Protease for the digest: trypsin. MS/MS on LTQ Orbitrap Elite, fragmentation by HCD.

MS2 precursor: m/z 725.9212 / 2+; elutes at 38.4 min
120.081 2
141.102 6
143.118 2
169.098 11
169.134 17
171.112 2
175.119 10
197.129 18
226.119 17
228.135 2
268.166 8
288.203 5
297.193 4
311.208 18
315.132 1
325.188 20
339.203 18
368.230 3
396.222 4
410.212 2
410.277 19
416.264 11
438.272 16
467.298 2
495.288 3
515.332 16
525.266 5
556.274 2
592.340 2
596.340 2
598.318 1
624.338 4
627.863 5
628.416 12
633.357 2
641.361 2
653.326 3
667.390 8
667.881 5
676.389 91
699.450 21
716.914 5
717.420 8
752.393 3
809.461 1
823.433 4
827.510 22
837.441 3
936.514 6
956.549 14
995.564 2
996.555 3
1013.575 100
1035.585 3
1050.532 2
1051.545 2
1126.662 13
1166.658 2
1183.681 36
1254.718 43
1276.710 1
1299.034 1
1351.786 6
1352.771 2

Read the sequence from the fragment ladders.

A neutral mass of 1449.828 Da follows from the precursor at m/z 725.9212 with charge 2+.

We read the y series from the C-terminus, starting from water plus a proton (19.018):
y1 175.119: +156.101 = R
y2 288.203: +113.084 = L/I
y3 416.264: +128.061 = Q
y4 515.332: +99.068 = V
y5 628.416: +113.084 = L/I
y6 699.450: +71.034 = A
y7 827.510: +128.060 = Q
y8 956.549: +129.039 = E
y9 1013.575: +57.026 = G
y10 1126.662: +113.087 = L/I
y11 1183.681: +57.019 = G
y12 1254.718: +71.037 = A
y13 1351.786: +97.068 = P
MH+ exceeds the last y ion by 99.05, corresponding to V

b series, reading in from the N-terminus, initial value a proton (1.007):
b2 197.129: +196.122 = a mass that would fit P + V
b3 268.166: +71.037 = A
b4 325.188: +57.022 = G
b5 438.272: +113.084 = L/I
b6 495.288: +57.016 = G
b7 624.338: +129.050 = E
b8 752.393: +128.055 = Q
b9 823.433: +71.040 = A
b10 936.514: +113.081 = L/I
b11 1035.585: +99.071 = V
Delta (MH+ - H2O - last b): 397.24 = a gap, not read here

The spectrum is assigned to VPAGIGEQAIVQIR, calculated mass 1449.830 Da. The ladders do not distinguish L from I.

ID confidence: confident
Assigned peaks:
175.12: y1
288.20: y2
416.26: y3
515.33: y4
628.42: y5
699.45: y6
827.51: y7
956.55: y8
1013.58: y9
1126.66: y10
1183.68: y11
592.34: y11²⁺
1254.72: y12
627.86: y12²⁺
1351.79: y13
676.39: y13²⁺
197.13: b2
268.17: b3
325.19: b4
438.27: b5
495.29: b6
624.34: b7
752.39: b8
823.43: b9
936.51: b10
1035.59: b11
995.56: y9-H2O
996.56: y9-NH3
1166.66: y11-NH3
667.39: y13-H2O²⁺
667.88: y13-NH3²⁺
169.13: a2
297.19: a4
410.28: a5
467.30: a6
596.34: a7
716.91: p-H2O²⁺
141.10: PA-CO internal
143.12: GI-CO internal
169.10: PA internal
171.11: GI internal
226.12: PAG internal
228.14: VQ internal
315.13: GEQ internal
339.20: PAGI internal
396.22: PAGIG internal
525.27: PAGIGE internal
717.42: p-H2O²⁺ 13C